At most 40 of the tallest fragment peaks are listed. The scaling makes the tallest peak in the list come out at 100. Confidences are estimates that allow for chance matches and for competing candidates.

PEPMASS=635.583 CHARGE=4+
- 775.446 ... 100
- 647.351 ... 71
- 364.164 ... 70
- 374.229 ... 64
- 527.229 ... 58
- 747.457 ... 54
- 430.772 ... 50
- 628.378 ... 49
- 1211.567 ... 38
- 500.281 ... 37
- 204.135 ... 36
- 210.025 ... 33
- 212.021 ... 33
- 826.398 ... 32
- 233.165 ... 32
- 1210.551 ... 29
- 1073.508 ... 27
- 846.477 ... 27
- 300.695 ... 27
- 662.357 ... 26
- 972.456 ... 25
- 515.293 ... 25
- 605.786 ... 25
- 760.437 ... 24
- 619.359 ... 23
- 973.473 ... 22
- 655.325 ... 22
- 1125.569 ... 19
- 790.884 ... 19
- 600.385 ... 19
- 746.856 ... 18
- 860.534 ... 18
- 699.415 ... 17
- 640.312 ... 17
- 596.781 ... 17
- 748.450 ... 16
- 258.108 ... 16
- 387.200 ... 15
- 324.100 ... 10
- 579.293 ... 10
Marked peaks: 775.446 (b6), 364.164 (y3), 527.229 (y4), 628.378 (b5), 500.281 (RTEL internal), 204.135 (y2), 826.398 (y15++), 1073.508 (y9), 972.456 (y8), 515.293 (b4), 605.786 (y10++), 790.884 (y14++), 600.385 (a5), 640.312 (y5), 596.781 (y10-H2O++), 258.108 (AEG internal), 387.200 (RTE internal), 324.100 (YC(cam) internal)
First choice: KRTELFIAAEGIHTGQFIYC(cam)GK
Confidence: confident
Runners-up: n/a
Calculated mass: 2538.3053 Da; Share of listed intensity explained: 47%; Backbone bonds with an ion: 12 of 21; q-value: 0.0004

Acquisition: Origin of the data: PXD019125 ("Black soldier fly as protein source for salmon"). The sample comes from Salmo salar. Sample conditions: material: skin mucus; time: 7 weeks of feeding. Protein digestion was performed with trypsin. Data were collected with HCD fragmentation on Q Exactive.